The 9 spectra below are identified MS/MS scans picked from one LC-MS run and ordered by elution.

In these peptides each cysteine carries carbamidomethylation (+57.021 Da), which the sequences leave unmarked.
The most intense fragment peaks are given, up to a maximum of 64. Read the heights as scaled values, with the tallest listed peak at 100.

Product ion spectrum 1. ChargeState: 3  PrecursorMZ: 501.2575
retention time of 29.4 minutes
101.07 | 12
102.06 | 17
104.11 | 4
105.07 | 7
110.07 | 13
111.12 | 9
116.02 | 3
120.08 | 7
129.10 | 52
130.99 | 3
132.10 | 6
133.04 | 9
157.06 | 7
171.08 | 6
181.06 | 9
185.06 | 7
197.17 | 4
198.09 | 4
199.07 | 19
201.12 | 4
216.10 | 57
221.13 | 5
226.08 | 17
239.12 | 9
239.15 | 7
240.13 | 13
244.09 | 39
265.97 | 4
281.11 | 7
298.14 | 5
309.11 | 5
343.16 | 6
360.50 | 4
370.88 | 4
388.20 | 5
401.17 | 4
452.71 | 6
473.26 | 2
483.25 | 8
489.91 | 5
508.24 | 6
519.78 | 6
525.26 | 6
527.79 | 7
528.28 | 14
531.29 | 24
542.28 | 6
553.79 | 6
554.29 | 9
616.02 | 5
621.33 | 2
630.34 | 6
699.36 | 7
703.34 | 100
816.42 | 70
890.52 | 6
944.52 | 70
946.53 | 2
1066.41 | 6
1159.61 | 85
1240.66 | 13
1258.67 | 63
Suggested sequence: NEVSQKIGDNLRE (99%)
Molecular formula: C61H104N20O24; Calculated monoisotopic mass: 1500.7532 Da; Bond coverage: 6 of 12; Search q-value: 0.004; Order not fixed by the main ion series: N1-E2, S4-Q5, G8-D9, N10-E13
Annotated peaks: y4 = 531.29; y6 = 703.34; y7 = 816.42; y8 = 944.52; y10 = 1159.61; y11 = 1258.67; b2 = 244.09; b3 = 343.16; y9-18(2+) = 527.79; y9-17(2+) = 528.28; y11-18 = 1240.66; y11-17(2+) = 621.33; b2-18 = 226.08; a2 = 216.10; immonium Q = 101.07; immonium E = 102.06

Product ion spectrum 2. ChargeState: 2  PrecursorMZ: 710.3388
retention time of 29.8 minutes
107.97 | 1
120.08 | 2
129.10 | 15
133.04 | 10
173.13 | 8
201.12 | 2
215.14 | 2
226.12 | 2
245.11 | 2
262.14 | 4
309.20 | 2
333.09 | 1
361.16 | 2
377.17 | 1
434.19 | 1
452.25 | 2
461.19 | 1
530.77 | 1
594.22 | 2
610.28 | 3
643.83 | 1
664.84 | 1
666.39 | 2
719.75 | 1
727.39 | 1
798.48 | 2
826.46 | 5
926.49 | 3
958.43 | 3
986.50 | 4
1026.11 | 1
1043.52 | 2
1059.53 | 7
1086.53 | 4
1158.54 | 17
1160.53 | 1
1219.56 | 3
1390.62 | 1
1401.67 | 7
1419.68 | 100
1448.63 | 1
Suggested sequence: SLCPRLVCGDKD (99%)
Molecular formula: C57H98N18O20S2; Calculated monoisotopic mass: 1418.6646 Da; Bond coverage: 8 of 11; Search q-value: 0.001; Order not fixed by the main ion series: S1-L2, P4-L6
Annotated peaks: y2 = 262.14; y3 = 377.17; y4 = 434.19; y5 = 594.22; y9 = 1059.53; y10 = 1219.56; y10(2+) = 610.28; b2 = 201.12; b3 = 361.16; b6 = 727.39; b7 = 826.46; b8 = 986.50; b9 = 1043.52; b10 = 1158.54; b11(2+) = 643.83; y2-17 = 245.11; a2 = 173.13; precursor = 1419.68; int. CGD = 333.09; int. CGDK = 461.19; immonium C(cam) = 133.04

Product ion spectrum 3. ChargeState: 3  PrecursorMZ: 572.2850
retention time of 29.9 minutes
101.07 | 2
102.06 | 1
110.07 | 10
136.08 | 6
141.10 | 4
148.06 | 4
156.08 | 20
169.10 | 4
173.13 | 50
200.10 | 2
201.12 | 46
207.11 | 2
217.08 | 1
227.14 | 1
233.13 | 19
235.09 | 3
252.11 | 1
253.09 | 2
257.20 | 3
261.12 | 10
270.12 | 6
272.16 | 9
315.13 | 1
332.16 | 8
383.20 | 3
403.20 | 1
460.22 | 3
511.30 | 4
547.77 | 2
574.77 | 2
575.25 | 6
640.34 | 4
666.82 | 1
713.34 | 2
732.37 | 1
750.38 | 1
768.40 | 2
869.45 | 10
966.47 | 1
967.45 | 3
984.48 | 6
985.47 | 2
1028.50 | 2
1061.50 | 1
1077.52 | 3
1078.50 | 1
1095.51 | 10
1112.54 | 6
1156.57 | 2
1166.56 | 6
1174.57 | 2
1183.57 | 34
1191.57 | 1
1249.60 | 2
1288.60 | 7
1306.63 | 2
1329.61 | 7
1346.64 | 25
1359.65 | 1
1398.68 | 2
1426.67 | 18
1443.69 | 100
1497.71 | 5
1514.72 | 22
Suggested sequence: SLAPYAQDTQEKLNH (99%)
Molecular formula: C74H115N21O26; Calculated monoisotopic mass: 1713.8322 Da; Bond coverage: 13 of 14; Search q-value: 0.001; Order not fixed by the main ion series: S1-L2
Annotated peaks: y1 = 156.08; y2 = 270.12; y3 = 383.20; y4 = 511.30; y5 = 640.34; y6 = 768.40; y7 = 869.45; y8 = 984.48; y9 = 1112.54; y10 = 1183.57; y11 = 1346.64; y12 = 1443.69; y13 = 1514.72; b2 = 201.12; b3 = 272.16; b12(2+) = 666.82; y2-18 = 252.11; y2-17 = 253.09; y8-18 = 966.47; y8-17 = 967.45; y9-17 = 1095.51; y9-18(2+) = 547.77; y10-17 = 1166.56; y11-17 = 1329.61; y12-17 = 1426.67; y12-18(2+) = 713.34; y13-17 = 1497.71; a2 = 173.13; int. AP-28 = 141.10; int. AP = 169.10; int. AQ = 200.10; int. DT = 217.08; int. PY-28 = 233.13; int. PY = 261.12; int. AQD = 315.13; int. APY = 332.16; int. APYA = 403.20; int. PYAQ = 460.22; int. PYAQD = 575.25; immonium Q = 101.07; immonium E = 102.06; immonium H = 110.07; immonium Y = 136.08

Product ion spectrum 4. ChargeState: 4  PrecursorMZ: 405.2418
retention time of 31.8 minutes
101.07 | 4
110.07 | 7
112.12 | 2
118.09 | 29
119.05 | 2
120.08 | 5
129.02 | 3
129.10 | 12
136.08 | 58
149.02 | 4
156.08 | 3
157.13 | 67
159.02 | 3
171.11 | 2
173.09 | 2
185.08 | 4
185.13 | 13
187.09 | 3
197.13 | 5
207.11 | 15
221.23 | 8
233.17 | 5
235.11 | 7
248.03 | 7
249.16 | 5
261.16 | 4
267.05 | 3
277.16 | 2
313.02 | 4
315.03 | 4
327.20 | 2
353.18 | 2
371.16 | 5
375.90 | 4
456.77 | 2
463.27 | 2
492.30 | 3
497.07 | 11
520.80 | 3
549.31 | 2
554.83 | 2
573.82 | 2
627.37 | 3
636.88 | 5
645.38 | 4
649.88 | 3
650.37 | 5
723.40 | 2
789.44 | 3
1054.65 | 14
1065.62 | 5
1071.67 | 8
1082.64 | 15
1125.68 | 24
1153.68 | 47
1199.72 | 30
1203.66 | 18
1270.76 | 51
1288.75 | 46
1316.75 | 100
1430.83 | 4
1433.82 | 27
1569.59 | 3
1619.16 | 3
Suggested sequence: ALYAQARAKGKTAGLV (90%)
Molecular formula: C72H124N22O20; Calculated monoisotopic mass: 1616.9362 Da; Bond coverage: 7 of 15; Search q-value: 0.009; Order not fixed by the main ion series: A1-L2, A6-K9, G10-G14
Annotated peaks: y1 = 118.09; y7 = 645.38; y11 = 1071.67; y12 = 1199.72; y13 = 1270.76; y14 = 1433.82; b2 = 185.13; b14(3+) = 463.27; y7-18 = 627.37; y10-17(2+) = 492.30; y11-17 = 1054.65; a2 = 157.13; int. GL = 171.11; int. TA = 173.09; int. YA-28 = 207.11; int. YA = 235.11; int. LY-28 = 249.16; int. LY = 277.16; immonium Q = 101.07; immonium Y = 136.08

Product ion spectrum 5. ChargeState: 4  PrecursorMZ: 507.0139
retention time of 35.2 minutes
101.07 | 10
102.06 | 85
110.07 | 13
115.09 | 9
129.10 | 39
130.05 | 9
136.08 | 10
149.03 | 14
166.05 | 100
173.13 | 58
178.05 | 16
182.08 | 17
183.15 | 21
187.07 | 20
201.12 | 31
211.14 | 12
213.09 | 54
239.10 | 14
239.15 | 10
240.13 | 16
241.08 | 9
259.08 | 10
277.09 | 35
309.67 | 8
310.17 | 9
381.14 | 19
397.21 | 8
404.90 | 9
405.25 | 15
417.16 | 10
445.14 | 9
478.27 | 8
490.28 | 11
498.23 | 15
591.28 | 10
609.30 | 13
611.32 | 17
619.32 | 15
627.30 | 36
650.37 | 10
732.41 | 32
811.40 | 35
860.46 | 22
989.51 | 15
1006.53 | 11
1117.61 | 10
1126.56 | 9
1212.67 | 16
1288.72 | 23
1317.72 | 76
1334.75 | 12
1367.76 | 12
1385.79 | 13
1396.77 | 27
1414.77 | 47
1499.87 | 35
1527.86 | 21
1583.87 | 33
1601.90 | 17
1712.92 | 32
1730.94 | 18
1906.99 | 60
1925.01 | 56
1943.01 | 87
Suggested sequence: QKLHELQEKLSPLGEEM(+15.99) (90%)
Molecular formula: C87H145N23O30S; Calculated monoisotopic mass: 2024.0248 Da; Bond coverage: 5 of 16; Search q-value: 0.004; Order not fixed by the main ion series: Q1-E8, K9-S11, P12-G14
Annotated peaks: y1 = 166.05; b8 = 1006.53; b11 = 1334.75; b14 = 1601.90; b15 = 1730.94; y2-18 = 277.09; y4-64 = 417.16; y6-64 = 627.30; b2-18 = 239.15; b2-17 = 240.13; b4-17 = 490.28; b5-17 = 619.32; b5-18(2+) = 309.67; b5-17(2+) = 310.17; b6-17 = 732.41; b7-17 = 860.46; b8-17 = 989.51; b9-17 = 1117.61; b11-17 = 1317.72; b12-17 = 1414.77; b13-17 = 1527.86; b14-18 = 1583.87; b15-18 = 1712.92; a1 = 101.07; int. PLGE = 397.21; immonium E = 102.06; immonium H = 110.07

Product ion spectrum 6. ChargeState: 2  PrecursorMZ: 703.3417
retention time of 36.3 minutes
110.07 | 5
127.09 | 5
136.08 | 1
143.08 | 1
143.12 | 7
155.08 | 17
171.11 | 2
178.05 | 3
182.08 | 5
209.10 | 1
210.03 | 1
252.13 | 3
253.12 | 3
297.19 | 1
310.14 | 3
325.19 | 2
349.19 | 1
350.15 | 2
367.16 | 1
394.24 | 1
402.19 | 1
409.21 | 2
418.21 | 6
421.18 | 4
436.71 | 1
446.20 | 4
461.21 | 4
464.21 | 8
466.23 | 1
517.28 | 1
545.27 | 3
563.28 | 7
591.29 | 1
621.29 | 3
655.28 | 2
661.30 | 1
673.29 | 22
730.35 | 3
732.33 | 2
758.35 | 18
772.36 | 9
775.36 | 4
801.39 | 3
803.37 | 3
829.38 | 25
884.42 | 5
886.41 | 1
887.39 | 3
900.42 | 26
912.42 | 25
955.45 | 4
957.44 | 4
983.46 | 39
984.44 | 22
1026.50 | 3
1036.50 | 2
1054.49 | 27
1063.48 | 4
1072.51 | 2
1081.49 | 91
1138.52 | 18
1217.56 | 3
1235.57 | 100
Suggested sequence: GLPGPPDVPDHAAY (99%)
Molecular formula: C64H92N16O20; Calculated monoisotopic mass: 1404.6674 Da; Bond coverage: 10 of 13; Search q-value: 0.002; Order not fixed by the main ion series: G1-L2, P9-D10, H11-A12
Annotated peaks: y1 = 182.08; y2 = 253.12; y4 = 461.21; y6 = 673.29; y7 = 772.36; y8 = 887.39; y9 = 984.44; y10 = 1081.49; y11 = 1138.52; y12 = 1235.57; b2 = 171.11; b4 = 325.19; y6-18 = 655.28; y10-18 = 1063.48; y12-18 = 1217.56; a2 = 143.12; a4 = 297.19; int. PG-28 = 127.09; int. AA = 143.08; int. PG = 155.08; int. HA = 209.10; int. PGP = 252.13; int. PPD = 310.14; int. PGPP = 349.19; int. PDH = 350.15; int. GPPD = 367.16; int. PPDV = 409.21; int. PDHA = 421.18; int. PGPPD = 464.21; int. PGPPDV = 563.28; int. PPDVPD = 621.29; int. PDVPDH = 661.30; immonium H = 110.07; immonium Y = 136.08

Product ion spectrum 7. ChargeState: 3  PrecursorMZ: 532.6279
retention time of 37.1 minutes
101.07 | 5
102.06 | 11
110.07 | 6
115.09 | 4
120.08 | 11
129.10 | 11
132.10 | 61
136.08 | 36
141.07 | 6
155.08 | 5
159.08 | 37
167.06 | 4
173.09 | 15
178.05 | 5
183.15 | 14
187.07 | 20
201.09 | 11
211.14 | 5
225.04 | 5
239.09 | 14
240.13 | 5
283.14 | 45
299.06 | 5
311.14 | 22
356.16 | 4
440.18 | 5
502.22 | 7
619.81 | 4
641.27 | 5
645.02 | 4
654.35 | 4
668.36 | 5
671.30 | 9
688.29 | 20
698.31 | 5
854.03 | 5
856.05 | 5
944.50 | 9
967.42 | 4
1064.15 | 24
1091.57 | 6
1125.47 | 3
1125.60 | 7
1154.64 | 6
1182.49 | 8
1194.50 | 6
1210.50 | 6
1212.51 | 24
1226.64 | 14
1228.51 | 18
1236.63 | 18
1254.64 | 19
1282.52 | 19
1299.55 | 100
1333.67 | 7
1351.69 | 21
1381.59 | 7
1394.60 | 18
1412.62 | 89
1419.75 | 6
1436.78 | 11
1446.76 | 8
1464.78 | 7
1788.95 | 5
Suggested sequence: YFEKSKEQLTPLI (90%)
Molecular formula: C75H118N16O22; Calculated monoisotopic mass: 1594.8607 Da; Bond coverage: 5 of 12; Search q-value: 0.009; Order not fixed by the main ion series: Y1-F2, K4-T10
Annotated peaks: y1 = 132.10; b2 = 311.14; b3 = 440.18; b10 = 1254.64; b11 = 1351.69; b12 = 1464.78; b10-18 = 1236.63; b11-18 = 1333.67; b12-18 = 1446.76; a2 = 283.14; a10 = 1226.64; a12 = 1436.78; immonium E = 102.06; immonium F = 120.08; immonium Y = 136.08

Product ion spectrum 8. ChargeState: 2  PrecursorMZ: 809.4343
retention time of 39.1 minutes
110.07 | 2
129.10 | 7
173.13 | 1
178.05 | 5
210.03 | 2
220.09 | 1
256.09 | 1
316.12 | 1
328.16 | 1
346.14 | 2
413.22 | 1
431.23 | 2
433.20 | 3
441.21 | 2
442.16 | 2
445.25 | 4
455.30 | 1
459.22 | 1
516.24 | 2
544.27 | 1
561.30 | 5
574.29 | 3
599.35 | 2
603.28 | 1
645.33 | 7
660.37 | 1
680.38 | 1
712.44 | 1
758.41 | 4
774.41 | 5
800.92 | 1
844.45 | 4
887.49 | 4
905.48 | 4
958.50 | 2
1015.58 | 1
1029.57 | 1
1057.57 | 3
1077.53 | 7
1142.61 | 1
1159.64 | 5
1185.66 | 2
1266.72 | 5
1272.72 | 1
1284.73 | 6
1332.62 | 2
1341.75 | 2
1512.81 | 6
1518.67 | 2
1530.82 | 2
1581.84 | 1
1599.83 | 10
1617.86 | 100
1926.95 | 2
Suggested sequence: (-17.03)-QFSLGSKINVKVGGNS (99%)
Molecular formula: C71H116N20O23; Calculated monoisotopic mass: 1616.8522 Da; Bond coverage: 14 of 15; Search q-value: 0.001; Order not fixed by the main ion series: Q1-F2
Annotated peaks: y2 = 220.09; y5 = 433.20; y6 = 561.30; y7 = 660.37; y8 = 774.41; y9 = 887.49; y10 = 1015.58; y12 = 1159.64; y13 = 1272.72; y14(2+) = 680.38; b3 = 346.14; b4 = 459.22; b5 = 516.24; b6 = 603.28; b8 = 844.45; b9 = 958.50; b10 = 1057.57; b11 = 1185.66; b12 = 1284.73; b13 = 1341.75; b15 = 1512.81; y4-18 = 316.12; y6-17 = 544.27; y12-17 = 1142.61; b4-18 = 441.21; b12-18 = 1266.72; a4 = 431.23; a10 = 1029.57; precursor-17(2+) = 800.92; precursor = 1617.86; int. VGGN = 328.16; int. KINV = 455.30

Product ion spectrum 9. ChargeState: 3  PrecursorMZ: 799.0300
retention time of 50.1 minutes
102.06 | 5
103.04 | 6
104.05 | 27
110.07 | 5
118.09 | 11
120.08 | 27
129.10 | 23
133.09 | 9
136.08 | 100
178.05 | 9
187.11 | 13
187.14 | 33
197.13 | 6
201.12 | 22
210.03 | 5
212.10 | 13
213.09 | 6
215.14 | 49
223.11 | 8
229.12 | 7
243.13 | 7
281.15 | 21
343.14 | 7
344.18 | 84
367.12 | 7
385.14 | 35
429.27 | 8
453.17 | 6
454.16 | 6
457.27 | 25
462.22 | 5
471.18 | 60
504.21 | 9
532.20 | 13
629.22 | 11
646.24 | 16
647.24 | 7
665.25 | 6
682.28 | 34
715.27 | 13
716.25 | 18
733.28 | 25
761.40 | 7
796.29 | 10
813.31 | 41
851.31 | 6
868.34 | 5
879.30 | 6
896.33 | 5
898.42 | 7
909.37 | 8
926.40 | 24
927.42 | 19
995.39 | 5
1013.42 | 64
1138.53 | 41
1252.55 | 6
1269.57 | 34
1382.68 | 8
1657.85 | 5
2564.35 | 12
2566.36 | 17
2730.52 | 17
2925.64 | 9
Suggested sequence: TLEIPGNSDPNMIPDGDFNSYV (90%)
Molecular formula: C104H155N25O38S; Calculated monoisotopic mass: 2394.0686 Da; Bond coverage: 8 of 21; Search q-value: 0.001; Order not fixed by the main ion series: T1-L2, P5-N11, P14-S20
Annotated peaks: y1 = 118.09; y2 = 281.15; y9 = 1013.42; b2 = 215.14; b3 = 344.18; b4 = 457.27; b11 = 1138.53; b12 = 1269.57; b13 = 1382.68; y9-18 = 995.39; b2-18 = 197.13; b12-17 = 1252.55; a2 = 187.14; a4 = 429.27; int. PN = 212.10; int. DP = 213.09; int. LE = 243.13; int. PNM = 343.14; int. PDGD = 385.14; int. PGNSD = 471.18; int. PDGDF = 532.20; int. PDGDFN = 646.24; immonium E = 102.06; immonium M = 104.05; immonium F = 120.08; immonium Y = 136.08

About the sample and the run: In terms of species, the sample is from Homo sapiens. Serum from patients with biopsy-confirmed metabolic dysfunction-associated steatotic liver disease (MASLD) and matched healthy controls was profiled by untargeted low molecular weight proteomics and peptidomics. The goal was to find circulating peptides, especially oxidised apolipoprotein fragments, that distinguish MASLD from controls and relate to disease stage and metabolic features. Take into account that no protease digestion was applied to these peptides. Acquisition was done on Q Exactive.